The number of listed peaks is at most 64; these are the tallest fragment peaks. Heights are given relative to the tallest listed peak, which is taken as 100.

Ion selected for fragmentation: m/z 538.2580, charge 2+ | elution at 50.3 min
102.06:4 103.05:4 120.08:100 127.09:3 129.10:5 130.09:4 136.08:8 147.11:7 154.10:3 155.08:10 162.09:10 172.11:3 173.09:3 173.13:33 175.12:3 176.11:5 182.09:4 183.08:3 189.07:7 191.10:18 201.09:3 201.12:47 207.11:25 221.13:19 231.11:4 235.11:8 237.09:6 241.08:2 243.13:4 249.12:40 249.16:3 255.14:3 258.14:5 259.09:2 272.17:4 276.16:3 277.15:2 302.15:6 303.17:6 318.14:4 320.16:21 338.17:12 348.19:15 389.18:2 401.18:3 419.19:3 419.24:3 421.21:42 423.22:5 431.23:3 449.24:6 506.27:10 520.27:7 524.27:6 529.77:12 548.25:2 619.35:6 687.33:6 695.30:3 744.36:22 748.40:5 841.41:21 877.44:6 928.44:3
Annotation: y1 +K at 147.11; y2 +E at 276.16; y3 +F at 423.22; y4 +T at 524.27; y5 +Y at 687.33; y6 +G at 744.36; y7 +P at 841.41; y7^2+ at 421.21; y8 +S at 928.44; b2 +FS at 235.11; b4 +PG at 389.18; y1-18 at 129.10; y1-17 at 130.09; y2-18 at 258.14; a2 at 207.11; internal PG-28 at 127.09; internal PG at 155.08; internal TF-28 at 221.13; internal TF-18 at 231.11; internal TF at 249.12; internal PGY at 318.14; internal PGYT at 419.19; internal PGYTFE at 695.30; imm E at 102.06; imm F at 120.08; imm Y at 136.08
Proposed peptides:
1. FSPGYTFEK 0.99
Modified residues: none | Chemical formula: C52H70N10O15 | Mass error: -0.7 ppm | Share of listed intensity explained: 55% | Bonds covered: 8 of 8 | Species: Homo sapiens | Residues the ladder does not order: none

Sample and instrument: The sample material stems from Homo sapiens. The peptide ions were fragmented by HCD.